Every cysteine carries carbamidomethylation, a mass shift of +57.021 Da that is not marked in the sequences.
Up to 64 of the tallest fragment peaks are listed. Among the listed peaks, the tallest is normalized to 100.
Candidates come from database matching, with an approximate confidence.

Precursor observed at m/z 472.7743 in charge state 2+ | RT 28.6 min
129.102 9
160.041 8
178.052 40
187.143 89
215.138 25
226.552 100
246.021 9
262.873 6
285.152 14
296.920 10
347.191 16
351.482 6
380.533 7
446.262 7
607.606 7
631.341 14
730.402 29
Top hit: TLVNAVAEK
Estimated probability: 99%
Modified residues: none
Molecular formula: C41H73N11O14
Intensity explained: 51%
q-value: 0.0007
Measured neutral mass: 943.534 Da
Fragment assignments: 129.102 = y1-H2O | 187.143 = a2 | 215.138 = b2 | 285.152 = internal VNA | 347.191 = y3 | 446.262 = y4 | 631.341 = y6 | 730.402 = y7

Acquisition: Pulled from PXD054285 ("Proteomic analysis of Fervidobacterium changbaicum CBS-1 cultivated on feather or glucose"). The analysed material came from Fervidobacterium changbaicum. Conditions of this sample: strain: CBS-1; genome: CP026721. Protease used: trypsin. The spectra were recorded on Orbitrap Exploris 480.